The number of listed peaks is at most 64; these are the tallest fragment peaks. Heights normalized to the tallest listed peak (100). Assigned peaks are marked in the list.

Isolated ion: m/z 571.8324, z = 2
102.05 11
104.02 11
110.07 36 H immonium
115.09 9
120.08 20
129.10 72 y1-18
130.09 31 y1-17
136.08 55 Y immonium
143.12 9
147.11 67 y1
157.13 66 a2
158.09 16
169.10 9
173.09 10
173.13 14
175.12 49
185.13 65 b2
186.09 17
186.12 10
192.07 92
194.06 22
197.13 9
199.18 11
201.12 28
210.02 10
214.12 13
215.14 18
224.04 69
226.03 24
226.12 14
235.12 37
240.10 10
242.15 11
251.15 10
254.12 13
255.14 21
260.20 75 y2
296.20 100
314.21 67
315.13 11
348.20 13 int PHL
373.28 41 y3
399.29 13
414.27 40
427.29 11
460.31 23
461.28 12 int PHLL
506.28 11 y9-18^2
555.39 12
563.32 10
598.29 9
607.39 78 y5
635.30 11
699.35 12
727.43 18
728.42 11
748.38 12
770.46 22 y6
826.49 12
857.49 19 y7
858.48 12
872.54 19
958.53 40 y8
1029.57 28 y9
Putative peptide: IATSYPHLLK
Certainty: moderate
Lower-ranked matches: IATSYPHILK [very weak]
The I/L forms fit the peaks equally well.
Observed mass: 1141.650 Da

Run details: Proteins were subjected to digestion with trypsin. Measurements were performed with Q Exactive HF as the instrument.